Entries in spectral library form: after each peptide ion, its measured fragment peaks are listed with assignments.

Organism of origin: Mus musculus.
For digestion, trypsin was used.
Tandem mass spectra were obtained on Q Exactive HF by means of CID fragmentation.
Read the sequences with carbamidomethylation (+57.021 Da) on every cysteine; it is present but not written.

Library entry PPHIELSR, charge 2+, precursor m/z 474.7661
mz = 235.1165 | i = 46 | annotation = int PH
mz = 274.1353 | i = 50
mz = 359.1317 | i = 45
mz = 359.7088 | i = 60
mz = 362.1823 | i = 58
mz = 371.2042 | i = 44
mz = 374.1667 | i = 45
mz = 410.1102 | i = 44
mz = 410.2177 | i = 55
mz = 417.2288 | i = 47 | annotation = y(7)-H2O++
mz = 426.2377 | i = 96 | annotation = y(7)++
mz = 443.2228 | i = 107
mz = 443.2570 | i = 49
mz = 458.7188 | i = 48
mz = 480.2165 | i = 44
mz = 504.2761 | i = 289 | annotation = y(4)
mz = 508.2665 | i = 63
mz = 512.1241 | i = 49
mz = 562.2938 | i = 70
mz = 572.2836 | i = 62
mz = 574.2970 | i = 75 | annotation = b(5)
mz = 598.2936 | i = 64
mz = 617.3628 | i = 754 | annotation = y(5)
mz = 628.3431 | i = 83
mz = 647.3411 | i = 56
mz = 653.3432 | i = 53
mz = 663.3585 | i = 48
mz = 667.3207 | i = 53
mz = 682.2887 | i = 48
mz = 687.3916 | i = 50
mz = 689.3860 | i = 54
mz = 690.3209 | i = 61
mz = 737.3517 | i = 58
mz = 737.3883 | i = 46 | annotation = y(6)-NH3
mz = 747.3371 | i = 54
mz = 754.4199 | i = 1000 | annotation = y(6)
mz = 762.3685 | i = 206
mz = 774.4108 | i = 62 | annotation = b(7)
mz = 851.4723 | i = 167 | annotation = y(7)
mz = 948.5247 | i = 293 | annotation = p
Confidence: 99%

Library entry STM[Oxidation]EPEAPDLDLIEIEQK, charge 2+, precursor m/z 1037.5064
mz = 277.0828 | i = 35
mz = 404.2135 | i = 37 | annotation = y(3)
mz = 437.1647 | i = 27
mz = 465.1626 | i = 205 | annotation = b(4)
mz = 503.1772 | i = 22 | annotation = int M[Oxidation]EPE
mz = 517.2941 | i = 50 | annotation = y(4)
mz = 519.2924 | i = 48
mz = 646.3416 | i = 109 | annotation = y(5)
mz = 673.2545 | i = 25 | annotation = b(6)-H2O
mz = 691.2650 | i = 96 | annotation = b(6)
mz = 691.3330 | i = 22
mz = 698.3000 | i = 25 | annotation = b(7)-CH4SO
mz = 714.3639 | i = 16
mz = 726.2720 | i = 22
mz = 735.3086 | i = 16
mz = 744.2860 | i = 35 | annotation = b(7)-H2O
mz = 759.4227 | i = 28 | annotation = y(6)
mz = 762.2977 | i = 225 | annotation = b(7)
mz = 796.4121 | i = 25 | annotation = y(14)-H2O++
mz = 859.3438 | i = 15 | annotation = b(8)
mz = 872.5065 | i = 18 | annotation = y(7)
mz = 943.4534 | i = 69 | annotation = y(16)++
mz = 943.4862 | i = 24
mz = 985.5280 | i = 28
mz = 987.5399 | i = 36 | annotation = y(8)
mz = 1027.9904 | i = 53
mz = 1029.0262 | i = 30
mz = 1312.7036 | i = 116 | annotation = y(11)
mz = 1384.7650 | i = 20
mz = 1609.8370 | i = 27 | annotation = y(14)
mz = 1609.8433 | i = 138
mz = 1738.8809 | i = 41 | annotation = y(15)
mz = 1850.8961 | i = 50
mz = 2009.9980 | i = 48
mz = 2054.9812 | i = 123
mz = 2059.0518 | i = 29
mz = 2073.9912 | i = 1000 | annotation = p
mz = 2074.9099 | i = 53
mz = 2075.3364 | i = 20
mz = 2076.0605 | i = 333
Confidence: 99%